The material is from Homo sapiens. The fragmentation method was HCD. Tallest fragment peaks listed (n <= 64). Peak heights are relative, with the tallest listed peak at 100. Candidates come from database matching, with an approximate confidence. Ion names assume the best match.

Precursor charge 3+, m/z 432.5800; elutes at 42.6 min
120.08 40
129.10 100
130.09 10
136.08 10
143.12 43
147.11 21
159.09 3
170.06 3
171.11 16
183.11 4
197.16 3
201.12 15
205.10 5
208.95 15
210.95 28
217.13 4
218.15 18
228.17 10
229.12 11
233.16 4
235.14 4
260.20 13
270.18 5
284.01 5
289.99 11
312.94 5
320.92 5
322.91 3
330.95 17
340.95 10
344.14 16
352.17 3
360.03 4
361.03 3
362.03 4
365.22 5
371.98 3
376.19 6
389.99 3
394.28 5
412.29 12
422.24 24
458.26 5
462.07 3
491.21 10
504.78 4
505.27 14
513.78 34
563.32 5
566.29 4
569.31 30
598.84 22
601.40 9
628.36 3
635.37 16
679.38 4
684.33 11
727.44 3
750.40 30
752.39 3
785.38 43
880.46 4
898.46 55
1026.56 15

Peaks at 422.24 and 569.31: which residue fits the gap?
A residue mass of 147.07, that of phenylalanine (F), matches the observed gap of 147.07.

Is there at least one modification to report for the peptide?
Yes. The peptide carries the following: carbamylation on the N-terminus.

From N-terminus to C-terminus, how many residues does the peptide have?
Its length is 11 residues.

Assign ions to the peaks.
147.11 y1 +K | 218.15 y2 +A | 365.22 y3 +F | 183.11 y3 2+ | 422.24 y4 +G | 569.31 y5 +F | 684.33 y6 +D | 785.38 y7 +T | 898.46 y8 +L | 1026.56 y9 +K | 513.78 y9 2+ | 270.18 b2 +[Carbamyl]-IL | 727.44 b6 | 130.09 y1-NH3 | 201.12 y2-NH3 | 880.46 y8-H2O | 504.78 y9-H2O 2+ | 505.27 y9-NH3 2+ | 129.10 a1 | 205.10 int FG | 352.17 int FGF | 458.26 int KLTD | 120.08 immonium F

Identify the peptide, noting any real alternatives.
[Carbamyl]-ILKLTDFGFAK - very likely

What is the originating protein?
MAP kinase-activated protein kinase 2 (MAPKAPK2, P49137), residues 202 to 212.

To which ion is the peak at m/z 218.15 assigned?
The peak at m/z 218.15 is the ion y2, which here means the last 2 residues (AK), charge 1+.